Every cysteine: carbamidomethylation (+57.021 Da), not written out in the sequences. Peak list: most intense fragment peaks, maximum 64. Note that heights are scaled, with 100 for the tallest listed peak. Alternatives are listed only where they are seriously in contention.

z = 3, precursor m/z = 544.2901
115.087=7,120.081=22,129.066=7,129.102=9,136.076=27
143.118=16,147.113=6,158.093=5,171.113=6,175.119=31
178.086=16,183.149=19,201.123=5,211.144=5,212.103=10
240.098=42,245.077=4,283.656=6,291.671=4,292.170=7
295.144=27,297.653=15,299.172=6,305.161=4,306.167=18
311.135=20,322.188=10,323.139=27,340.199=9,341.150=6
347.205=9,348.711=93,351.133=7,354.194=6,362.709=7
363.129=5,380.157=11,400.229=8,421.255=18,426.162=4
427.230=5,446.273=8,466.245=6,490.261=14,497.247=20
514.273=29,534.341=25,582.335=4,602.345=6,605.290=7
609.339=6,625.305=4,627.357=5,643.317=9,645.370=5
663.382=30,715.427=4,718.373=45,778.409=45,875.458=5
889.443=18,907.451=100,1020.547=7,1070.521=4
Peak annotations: y(1) (175.119), y(2) (322.188), y(3) (421.255), y(4) (534.341), y(5) (663.382), y(6) (778.409), y(7) (907.451), b(3) (400.229), b(4) (514.273), b(5)++ (306.167), b(6)++ (362.709), b(7)++ (427.230), y(1)-NH3 (158.093), y(2)-NH3 (305.161), y(5)-H2O (645.370), y(7)-H2O (889.443), b(4)-NH3 (497.247), b(5)-NH3++ (297.653), b(6)-NH3++ (354.194), internal PI-CO (183.149), internal PI (211.144), internal NP (212.103), internal ED (245.077), F immonium (120.081)
Proposed peptide: RKDNPIEDELVFR
Confidence in the match: near certain
Mods: none
Mass error: +0.6 ppm
Intensity explained: 47%
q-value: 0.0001
Taxon: Mus musculus
Order not shown by the fragments: R1-D3

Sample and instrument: Organism: Mus musculus. Sample conditions: material: whole brain lysate immunoprecipitate; treatment: anti-Gαo IP, GTPγS; dose: 100 µM nucleotide; extract: gel plug in-gel tryptic digest. Proteins were digested with trypsin. Spectra were recorded on Q Exactive Plus using HCD fragmentation.